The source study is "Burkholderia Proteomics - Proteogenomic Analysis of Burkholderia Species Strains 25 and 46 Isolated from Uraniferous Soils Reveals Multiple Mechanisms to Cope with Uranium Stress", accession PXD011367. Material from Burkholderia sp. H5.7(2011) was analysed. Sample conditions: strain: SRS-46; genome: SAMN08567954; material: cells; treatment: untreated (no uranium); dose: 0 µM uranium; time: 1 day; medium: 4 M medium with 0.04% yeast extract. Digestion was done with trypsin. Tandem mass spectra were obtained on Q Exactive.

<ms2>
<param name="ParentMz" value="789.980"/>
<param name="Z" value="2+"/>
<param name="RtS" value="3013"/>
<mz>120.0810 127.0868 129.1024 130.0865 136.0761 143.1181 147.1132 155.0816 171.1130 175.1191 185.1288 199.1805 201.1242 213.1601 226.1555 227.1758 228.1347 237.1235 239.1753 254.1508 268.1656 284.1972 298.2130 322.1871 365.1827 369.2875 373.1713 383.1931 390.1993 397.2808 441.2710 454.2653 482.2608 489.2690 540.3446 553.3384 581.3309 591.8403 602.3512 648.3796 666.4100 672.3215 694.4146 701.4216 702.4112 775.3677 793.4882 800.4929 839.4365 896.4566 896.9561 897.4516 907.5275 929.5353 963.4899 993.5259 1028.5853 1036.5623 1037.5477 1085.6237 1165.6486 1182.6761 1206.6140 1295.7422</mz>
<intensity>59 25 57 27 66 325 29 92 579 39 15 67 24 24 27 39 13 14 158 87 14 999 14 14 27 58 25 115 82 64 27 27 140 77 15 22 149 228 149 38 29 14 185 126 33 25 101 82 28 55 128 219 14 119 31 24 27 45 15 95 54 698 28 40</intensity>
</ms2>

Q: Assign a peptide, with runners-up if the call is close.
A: AVLLPGVEVVLVNEK
Certainty: 99%

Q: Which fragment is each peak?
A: 127.0868 -> int PG-CO | 129.1024 -> y1-H2O | 130.0865 -> y1-NH3 | 143.1181 -> a2 | 147.1132 -> y1 | 155.0816 -> int PG | 171.1130 -> b2 | 199.1805 -> int LL-CO | 213.1601 -> int VL | 227.1758 -> int LL | 254.1508 -> int PGV | 268.1656 -> int LPG | 284.1972 -> b3 | 369.2875 -> a4 | 373.1713 -> y3-NH3 | 383.1931 -> int PGVE | 390.1993 -> y3 | 397.2808 -> b4 | 441.2710 -> int EVVL | 482.2608 -> int PGVEV | 489.2690 -> y4 | 581.3309 -> int PGVEVV | 591.8403 -> y11²⁺ | 602.3512 -> y5 | 648.3796 -> y12²⁺ | 701.4216 -> y6 | 800.4929 -> y7 | 929.5353 -> y8 | 1085.6237 -> y10 | 1165.6486 -> y11-NH3 | 1182.6761 -> y11

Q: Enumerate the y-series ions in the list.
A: y1, y3, y4, y5, y6, y7, y8, y10, y11 and y12.